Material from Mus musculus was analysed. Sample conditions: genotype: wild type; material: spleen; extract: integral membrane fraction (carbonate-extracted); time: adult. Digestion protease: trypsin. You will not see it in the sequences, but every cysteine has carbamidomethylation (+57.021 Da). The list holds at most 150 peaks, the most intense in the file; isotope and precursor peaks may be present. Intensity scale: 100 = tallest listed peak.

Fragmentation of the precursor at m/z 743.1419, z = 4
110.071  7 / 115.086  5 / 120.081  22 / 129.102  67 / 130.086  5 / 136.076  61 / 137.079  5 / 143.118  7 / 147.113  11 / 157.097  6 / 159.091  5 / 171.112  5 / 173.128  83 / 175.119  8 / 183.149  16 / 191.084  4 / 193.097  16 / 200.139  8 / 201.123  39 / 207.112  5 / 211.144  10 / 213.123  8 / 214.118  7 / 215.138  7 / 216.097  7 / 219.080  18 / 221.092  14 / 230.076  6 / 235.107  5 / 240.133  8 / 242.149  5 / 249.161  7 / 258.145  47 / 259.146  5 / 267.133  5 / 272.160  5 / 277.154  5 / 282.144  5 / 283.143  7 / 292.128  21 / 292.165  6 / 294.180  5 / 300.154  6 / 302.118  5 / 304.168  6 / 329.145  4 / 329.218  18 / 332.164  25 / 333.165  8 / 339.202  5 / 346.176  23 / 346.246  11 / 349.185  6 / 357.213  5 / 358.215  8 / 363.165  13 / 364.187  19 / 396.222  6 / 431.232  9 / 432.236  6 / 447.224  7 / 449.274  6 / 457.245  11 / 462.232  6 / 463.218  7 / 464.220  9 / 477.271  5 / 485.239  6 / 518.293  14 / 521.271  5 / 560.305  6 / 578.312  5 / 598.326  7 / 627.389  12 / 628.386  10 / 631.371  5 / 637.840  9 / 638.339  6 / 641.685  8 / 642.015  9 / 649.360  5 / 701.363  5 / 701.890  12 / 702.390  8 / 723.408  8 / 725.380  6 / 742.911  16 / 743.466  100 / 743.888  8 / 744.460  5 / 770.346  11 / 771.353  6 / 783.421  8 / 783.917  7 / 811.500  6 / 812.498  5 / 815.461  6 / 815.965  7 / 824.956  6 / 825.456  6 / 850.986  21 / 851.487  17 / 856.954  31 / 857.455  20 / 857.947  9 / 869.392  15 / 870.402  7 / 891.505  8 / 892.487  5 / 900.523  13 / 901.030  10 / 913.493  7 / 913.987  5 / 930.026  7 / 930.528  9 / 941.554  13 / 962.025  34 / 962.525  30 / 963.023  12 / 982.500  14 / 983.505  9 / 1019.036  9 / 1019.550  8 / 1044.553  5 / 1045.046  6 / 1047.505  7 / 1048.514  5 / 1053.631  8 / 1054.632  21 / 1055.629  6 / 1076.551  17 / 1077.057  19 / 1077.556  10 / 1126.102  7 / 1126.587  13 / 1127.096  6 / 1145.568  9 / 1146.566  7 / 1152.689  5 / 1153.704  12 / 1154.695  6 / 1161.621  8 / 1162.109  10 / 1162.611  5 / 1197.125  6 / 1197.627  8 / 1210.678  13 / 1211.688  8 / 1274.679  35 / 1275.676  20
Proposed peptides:
#1 SLGVGYAAVDNPIFYKPNTAM[+15.9949]LLGDAKK	99%
PTMs: oxidation on M21; Chemical formula: C135H213N33O40S; Precursor mass error: +0.6 ppm; Backbone bonds with an ion: 19 of 27; Species: Mus musculus; Observed mass: 2968.538 Da; Order not fixed by the main ion series: S1-L2, G5-Y6, P17-A20, M21-L22, G24-D25, A26-K27
Peaks accounted for:
y1	147.113
y3	346.246
y5	518.293
y6	631.371
y8	891.505
y12	1274.679
y12++	637.840
y13++	701.890
y14++	783.421
y15++	856.954
y16++	913.493
y17++	962.025
y17+++	641.685
y18++	1019.036
y19++	1076.551
y20++	1126.102
y21++	1161.621
y22++	1197.125
b2	201.123
b3	258.145
b4	357.213
b11	1047.505
y1-H2O	129.102
y1-NH3	130.086
y3-NH3	329.218
y12-CH4SO	1210.678
y15-CH4SO++	824.956
y17-CH4SO++	930.026
y19-CH4SO++	1044.553
b3-H2O	240.133
b4-H2O	339.202
b5-H2O	396.222
b8-H2O	701.363
a2	173.128
int(LG-CO)	143.118
int(GV)	157.097
int(LG)	171.112
int(PI-CO)	183.149
int(AM[+15.9949]-CO)	191.084
int(GY-CO)	193.097
int(AK)	200.139
int(YA-CO)	207.112
int(PI)	211.144
int(GVG)	214.118
int(NT)	216.097
int(AM[+15.9949])	219.080
int(GY)	221.092
int(DN)	230.076
int(YA)	235.107
int(AAV)	242.149
int(GYA)	292.128
int(YK)	292.165
int(VDN)	329.145
int(AM[+15.9949]L)	332.164
int(PIF)	358.215
int(GYAA)	363.165
int(M[+15.9949]LLG)	431.232
imm. F	120.081
imm. Y	136.076
imm. Y iso1	137.079
b3 iso1	259.146
int(AM[+15.9949]L) iso1	333.165
y12++ iso1	638.339
y17+++ iso1	642.015
y13++ iso1	702.390
y14++ iso1	783.917
y15-CH4SO++ iso1	825.456
y15++ iso1	857.455
y16++ iso1	913.987
y17-CH4SO++ iso1	930.528
y17++ iso1	962.525
y17++ iso2	963.023
y19-CH4SO++ iso1	1045.046
b11 iso1	1048.514
y19++ iso1	1077.057
y19++ iso2	1077.556
y22++ iso1	1197.627
y12-CH4SO iso1	1211.688
y12 iso1	1275.676